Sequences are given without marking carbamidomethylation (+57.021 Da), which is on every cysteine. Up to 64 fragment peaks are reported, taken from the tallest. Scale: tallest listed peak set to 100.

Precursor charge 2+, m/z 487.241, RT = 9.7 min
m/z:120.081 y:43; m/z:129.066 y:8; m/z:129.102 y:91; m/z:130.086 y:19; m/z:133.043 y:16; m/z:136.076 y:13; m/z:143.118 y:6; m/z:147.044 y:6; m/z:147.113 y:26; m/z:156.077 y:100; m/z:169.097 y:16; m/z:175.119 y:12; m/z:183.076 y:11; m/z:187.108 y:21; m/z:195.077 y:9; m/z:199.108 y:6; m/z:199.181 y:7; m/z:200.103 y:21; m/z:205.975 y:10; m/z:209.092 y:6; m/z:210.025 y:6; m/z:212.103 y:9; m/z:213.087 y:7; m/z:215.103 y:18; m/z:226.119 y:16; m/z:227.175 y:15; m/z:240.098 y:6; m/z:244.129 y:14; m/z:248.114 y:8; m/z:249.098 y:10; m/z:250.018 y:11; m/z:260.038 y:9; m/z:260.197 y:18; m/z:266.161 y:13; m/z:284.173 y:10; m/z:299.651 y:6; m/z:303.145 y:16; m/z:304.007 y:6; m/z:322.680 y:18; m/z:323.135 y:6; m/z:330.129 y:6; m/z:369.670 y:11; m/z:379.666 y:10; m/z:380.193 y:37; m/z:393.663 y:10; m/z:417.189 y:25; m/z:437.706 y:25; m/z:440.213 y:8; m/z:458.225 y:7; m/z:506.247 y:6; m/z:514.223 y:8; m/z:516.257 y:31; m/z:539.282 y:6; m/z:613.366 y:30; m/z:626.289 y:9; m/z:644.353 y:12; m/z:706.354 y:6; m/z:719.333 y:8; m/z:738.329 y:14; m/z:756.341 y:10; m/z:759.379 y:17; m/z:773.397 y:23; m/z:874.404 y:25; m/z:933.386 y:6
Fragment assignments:
mz,ion
120.081,Imm-F
156.077,y1
187.108,a2
215.103,b2
244.129,internal DK
303.145,y2
322.680,y5(2+)
330.129,b3
380.193,y6(2+)
417.189,y3
437.706,y7(2+)
440.213,b4-H2O
458.225,b4
516.257,y4
539.282,b5-H2O
644.353,y5
759.379,y6
874.404,y7
Proposed sequence: VDDKVNFH [99%]
Modified residues: none
Chemical formula: C43H64N12O14
Backbone bonds with an ion: 7 of 7
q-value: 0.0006
Organism: Homo sapiens
Neutral mass: 972.467 Da
Cleavage: one end was not made by the enzyme
Residues the ladder does not order: none

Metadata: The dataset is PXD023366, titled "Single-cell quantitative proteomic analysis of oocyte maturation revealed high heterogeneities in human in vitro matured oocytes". The sample derives from Homo sapiens. Conditions of this sample: material: oocyte (single cell); time: metaphase II; treatment: in vivo maturation. Enzyme: trypsin. Note that the data were acquired on Q Exactive HF with HCD fragmentation.